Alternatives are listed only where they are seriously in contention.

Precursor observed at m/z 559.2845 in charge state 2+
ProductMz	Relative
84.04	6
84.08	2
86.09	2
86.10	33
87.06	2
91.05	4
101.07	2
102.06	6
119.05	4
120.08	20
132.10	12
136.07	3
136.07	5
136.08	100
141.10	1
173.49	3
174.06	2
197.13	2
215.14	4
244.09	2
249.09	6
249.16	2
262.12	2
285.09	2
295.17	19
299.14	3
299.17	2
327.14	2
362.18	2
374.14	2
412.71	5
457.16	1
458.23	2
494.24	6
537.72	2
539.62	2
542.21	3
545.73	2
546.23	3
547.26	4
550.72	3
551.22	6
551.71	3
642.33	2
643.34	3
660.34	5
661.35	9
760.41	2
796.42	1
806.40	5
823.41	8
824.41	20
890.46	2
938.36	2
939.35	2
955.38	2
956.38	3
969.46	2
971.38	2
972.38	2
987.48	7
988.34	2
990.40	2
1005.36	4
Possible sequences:
- M[Oxidation]TLGQIYYL (prob. 99%)
Modified residues: oxidation on M1
Molecular formula: C52H80N10O15S
Calculated mass: 1116.5525 Da
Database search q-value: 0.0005
Precursor neutral mass: 1116.554 Da
Residues the ladder does not order: M1-T2, G4-Q5
Peaks accounted for: imm Q-NH3 (84.04), imm L/I (86.10), imm Q (101.07), y1 (132.10), imm Y (136.08), int. TL-H2O (197.13), int. TL (215.14), b2 (249.09), y2 (295.17), int. YY-CO (299.14), int. LGQ (299.17), int. YY (327.14), b3 (362.18), y3 (458.23), b5 (547.26), b6-H2O (642.33), b6 (660.34), b7 (823.41)

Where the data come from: Species: Homo sapiens. The workflow contained no protease digestion step. Acquired on Orbitrap Fusion with HCD.